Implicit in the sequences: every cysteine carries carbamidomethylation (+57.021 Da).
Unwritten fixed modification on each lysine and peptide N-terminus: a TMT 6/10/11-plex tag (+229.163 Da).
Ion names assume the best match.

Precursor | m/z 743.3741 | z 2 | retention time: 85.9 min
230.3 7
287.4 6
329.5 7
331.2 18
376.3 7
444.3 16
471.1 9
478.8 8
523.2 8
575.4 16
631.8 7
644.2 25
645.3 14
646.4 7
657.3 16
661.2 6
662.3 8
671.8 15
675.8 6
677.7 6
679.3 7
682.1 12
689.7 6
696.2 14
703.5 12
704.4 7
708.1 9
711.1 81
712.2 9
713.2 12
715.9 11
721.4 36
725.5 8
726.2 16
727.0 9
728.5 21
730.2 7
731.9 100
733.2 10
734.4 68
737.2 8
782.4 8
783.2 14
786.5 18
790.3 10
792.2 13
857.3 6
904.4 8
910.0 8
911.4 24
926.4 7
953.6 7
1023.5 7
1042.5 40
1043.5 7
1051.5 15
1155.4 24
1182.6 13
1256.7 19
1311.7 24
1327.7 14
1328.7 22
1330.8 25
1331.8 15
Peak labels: y6 at 696.2, y8 +SQ at 911.4, y9 +M at 1042.5, y10 +I at 1155.4, b1 +T at 331.2, b2 +I at 444.3, b3 +M at 575.4, b4 +S at 662.3, b5 +Q at 790.3, b7 +GG at 904.4, b8 +F at 1051.5, b9 +M at 1182.6, b10 +E at 1311.7, y6-NH3 at 679.3, b4-H2O at 644.2, a8 at 1023.5, precursor-H2O++ at 734.4, y9 13C at 1043.5
Candidates:
  TIMSQGGFMER	99%
PTMs: only the fixed ones | Molecular formula: C60[13C]4H105N16[15N]O19S2 | Matched intensity: 33% | Bond coverage: 9 of 10 | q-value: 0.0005 | Protein's organism: Paratrimastix pyriformis | Measured neutral mass: 1484.734 Da | Order not shown by the fragments: none

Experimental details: This sample is of Paratrimastix pyriformis origin. Recorded for this sample: material: cells; tmt channels: differential centrifugation subcellular fractions (LOPIT). Proteins were cut into peptides with trypsin. Fragment spectra were generated by CID and measured on Orbitrap Fusion. MS2 resolution: low (0.5 m/z tolerance).